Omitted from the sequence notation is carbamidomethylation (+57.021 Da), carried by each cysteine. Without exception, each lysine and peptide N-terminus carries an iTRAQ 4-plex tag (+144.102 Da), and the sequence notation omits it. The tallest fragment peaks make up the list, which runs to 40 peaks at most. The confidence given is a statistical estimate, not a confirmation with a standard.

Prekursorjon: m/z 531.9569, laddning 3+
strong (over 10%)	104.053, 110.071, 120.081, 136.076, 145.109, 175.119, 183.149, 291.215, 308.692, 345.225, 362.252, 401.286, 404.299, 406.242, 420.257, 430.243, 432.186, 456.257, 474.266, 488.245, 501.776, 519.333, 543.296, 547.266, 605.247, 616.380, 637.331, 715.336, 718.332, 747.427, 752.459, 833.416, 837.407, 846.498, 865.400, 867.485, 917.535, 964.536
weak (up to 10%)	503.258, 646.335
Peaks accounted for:
imm(F)	120.08
whole tag	145.11
y1	291.22
y4 2+	308.69
y2	406.24
b4	605.25
y4	616.38
b5	718.33
a6	837.41
b6	865.40
Interpretation: NACDLFIPLDK
Match probability: 99%
PTMs: only the fixed ones | Formula: C66[13C]6H116N16[15N]2O20S | Theoretical neutral mass: 1592.8476 Da | Intensity explained: 47% | Bonds covered: 6 of 10 | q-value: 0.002 | From protein: Peroxisomal membrane protein 11B (Pex11b, Q9Z210) | Position in protein: 214-224 | Organism: Mus musculus | Precursor neutral mass: 1592.849 Da | Residues the ladder does not order: N1-D4, P8-L9

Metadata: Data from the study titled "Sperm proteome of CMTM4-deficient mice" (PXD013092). Organism of origin: Mus musculus. The sample: material: sperm; itraq mix: Cmtm4 knockout and wild type. Enzyme used for proteolysis: trypsin. The peptides were measured on Q Exactive.